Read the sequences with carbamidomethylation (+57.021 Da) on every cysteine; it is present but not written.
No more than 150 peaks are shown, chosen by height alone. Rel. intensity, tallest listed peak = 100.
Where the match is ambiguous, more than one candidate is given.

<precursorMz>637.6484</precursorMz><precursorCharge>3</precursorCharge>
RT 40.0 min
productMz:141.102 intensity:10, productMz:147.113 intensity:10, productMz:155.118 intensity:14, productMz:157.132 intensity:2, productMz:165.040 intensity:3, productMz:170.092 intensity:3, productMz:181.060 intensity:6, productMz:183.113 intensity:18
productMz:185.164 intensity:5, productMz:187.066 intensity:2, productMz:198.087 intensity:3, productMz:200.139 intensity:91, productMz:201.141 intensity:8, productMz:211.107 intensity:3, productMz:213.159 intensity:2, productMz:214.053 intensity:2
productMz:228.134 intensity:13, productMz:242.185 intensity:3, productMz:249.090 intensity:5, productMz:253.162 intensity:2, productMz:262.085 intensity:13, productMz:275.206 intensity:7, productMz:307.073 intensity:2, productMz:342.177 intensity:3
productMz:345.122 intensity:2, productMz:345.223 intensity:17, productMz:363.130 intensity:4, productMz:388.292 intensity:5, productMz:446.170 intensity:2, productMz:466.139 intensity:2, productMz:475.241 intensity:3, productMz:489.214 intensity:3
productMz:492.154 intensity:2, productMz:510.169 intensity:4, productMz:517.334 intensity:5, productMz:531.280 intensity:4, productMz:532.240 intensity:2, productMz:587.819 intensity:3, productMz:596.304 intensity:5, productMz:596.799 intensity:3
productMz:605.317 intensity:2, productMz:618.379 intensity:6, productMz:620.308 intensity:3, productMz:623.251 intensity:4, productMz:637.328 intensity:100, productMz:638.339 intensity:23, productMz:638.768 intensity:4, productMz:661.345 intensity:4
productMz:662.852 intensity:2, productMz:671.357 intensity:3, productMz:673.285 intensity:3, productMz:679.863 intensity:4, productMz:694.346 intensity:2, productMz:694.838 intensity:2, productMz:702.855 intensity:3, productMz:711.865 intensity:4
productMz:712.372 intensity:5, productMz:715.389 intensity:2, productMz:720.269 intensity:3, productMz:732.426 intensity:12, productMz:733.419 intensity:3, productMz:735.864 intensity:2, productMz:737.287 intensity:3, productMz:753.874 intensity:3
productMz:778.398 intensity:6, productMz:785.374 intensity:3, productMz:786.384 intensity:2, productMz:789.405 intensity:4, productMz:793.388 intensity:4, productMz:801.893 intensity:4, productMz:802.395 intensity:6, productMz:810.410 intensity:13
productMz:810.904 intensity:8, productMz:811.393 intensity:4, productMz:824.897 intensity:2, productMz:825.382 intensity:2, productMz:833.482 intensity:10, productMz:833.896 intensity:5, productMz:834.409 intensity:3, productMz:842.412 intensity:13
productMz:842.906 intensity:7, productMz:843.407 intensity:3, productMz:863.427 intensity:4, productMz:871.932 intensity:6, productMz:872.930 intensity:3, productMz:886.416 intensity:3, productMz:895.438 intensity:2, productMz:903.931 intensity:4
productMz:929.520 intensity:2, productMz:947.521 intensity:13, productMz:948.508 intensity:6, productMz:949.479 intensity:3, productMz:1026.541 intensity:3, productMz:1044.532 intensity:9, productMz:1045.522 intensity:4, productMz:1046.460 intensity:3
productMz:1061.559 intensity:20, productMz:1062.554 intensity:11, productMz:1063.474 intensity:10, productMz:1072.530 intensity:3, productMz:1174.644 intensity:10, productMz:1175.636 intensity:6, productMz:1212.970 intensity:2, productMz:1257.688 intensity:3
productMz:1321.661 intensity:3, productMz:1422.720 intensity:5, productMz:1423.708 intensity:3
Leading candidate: NINM[Oxidation]TM[Oxidation]INNTNTELKK (99%)
Mods: oxidation on M4 and oxidation on M6
Calculated mass: 1909.9237 Da
Share of listed intensity explained: 48%
Bonds covered: 14 of 15
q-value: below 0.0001
Protein: Oligopeptide ABC transporter (Binding lipoprotein) (BATR1942_03350, A0ABM5LUU7)
Species: Bacillus atrophaeus
Order not shown by the fragments: N1-I2
Labelled peaks: [(200.139, "a2"), (1061.559, "y9"), (228.134, "b2"), (262.085, "NM[Oxidation] internal"), (947.521, "y8"), (842.412, "y14++"), (810.410, "y14-CH4SO++"), (732.426, "y6"), (1062.554, "y9 isotope"), (1174.644, "y10"), (147.113, "y1"), (833.482, "y7"), (1044.532, "y9-NH3"), (201.141, "a2 isotope"), (275.206, "y2"), (842.906, "y14++ isotope"), (618.379, "y5"), (388.292, "y3"), (833.896, "y14-NH3++"), (517.334, "y4"), (1422.720, "y12"), (712.372, "y12++ isotope"), (249.090, "M[Oxidation]T internal"), (711.865, "y12++"), (679.863, "y12-CH4SO++"), (510.169, "NM[Oxidation]TM[Oxidation] internal"), (661.345, "y11++"), (531.280, "y9++"), (785.374, "y13++"), (1321.661, "y11"), (211.107, "b2-NH3"), (342.177, "b3"), (737.287, "b6"), (843.407, "y14++ 2nd isotope"), (702.855, "y12-H2O++"), (489.214, "b4"), (720.269, "b6-NH3"), (587.819, "y10++"), (242.185, "LK internal"), (715.389, "y6-NH3"), (929.520, "y8-H2O"), (786.384, "b7-CH4SO")]

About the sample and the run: The sample material stems from Bacillus atrophaeus ATCC 9372. Spore proteins briefly migrated on SDS-PAGE, excised as a single band, trypsin digested, and analysed by LC-MS/MS on a Q Exactive HF. Sample details: strain: ATCC 9372; material: spores; extract: SDS-PAGE single band, trypsin digest. The protein sample was treated with trypsin for digestion. Measured on Q Exactive HF.